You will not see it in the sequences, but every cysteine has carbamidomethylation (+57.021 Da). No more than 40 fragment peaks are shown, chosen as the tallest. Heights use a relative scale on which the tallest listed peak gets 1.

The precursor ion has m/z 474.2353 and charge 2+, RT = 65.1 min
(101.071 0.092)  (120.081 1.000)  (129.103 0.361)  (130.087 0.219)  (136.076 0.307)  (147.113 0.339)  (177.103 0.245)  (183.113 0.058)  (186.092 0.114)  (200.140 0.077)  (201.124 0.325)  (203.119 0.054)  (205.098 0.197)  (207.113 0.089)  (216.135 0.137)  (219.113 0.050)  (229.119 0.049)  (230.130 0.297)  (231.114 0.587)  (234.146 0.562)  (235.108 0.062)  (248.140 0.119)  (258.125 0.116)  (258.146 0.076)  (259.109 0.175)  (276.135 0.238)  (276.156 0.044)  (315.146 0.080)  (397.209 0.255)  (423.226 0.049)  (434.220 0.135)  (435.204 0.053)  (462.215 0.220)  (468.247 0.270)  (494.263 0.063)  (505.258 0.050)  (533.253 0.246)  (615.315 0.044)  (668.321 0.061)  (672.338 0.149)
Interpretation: QFGFAYSK
Probability: 0.99
Precursor mass error: +1.2 ppm; Intensity explained: 73%; Bonds covered: 6 of 7; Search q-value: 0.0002; Stretches of unproven order: Q1-F2
Matched peaks:
mz,ion
101.071,a1
120.081,imm. F
129.103,y1-18
130.087,y1-17
136.076,imm. Y
147.113,y1
177.103,internal-FG-28
205.098,internal-FG
207.113,internal-AY-28
216.135,y2-18
219.113,internal-FA
234.146,y2
235.108,internal-AY
248.140,a2
258.125,b2-18
259.109,b2-17
276.135,b2
315.146,b3-18
397.209,y3
462.215,b4-18
468.247,y4
533.253,b5-18
615.315,y5
672.338,y6

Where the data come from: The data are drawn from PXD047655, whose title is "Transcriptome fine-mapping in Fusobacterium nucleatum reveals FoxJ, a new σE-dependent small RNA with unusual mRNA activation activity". Biological source: Fusobacterium nucleatum subsp. nucleatum ATCC 23726. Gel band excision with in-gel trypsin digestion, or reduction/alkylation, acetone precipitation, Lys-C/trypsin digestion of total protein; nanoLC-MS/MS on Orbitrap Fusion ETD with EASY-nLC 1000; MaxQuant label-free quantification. The digestion used trypsin. Setup: Orbitrap Fusion, HCD.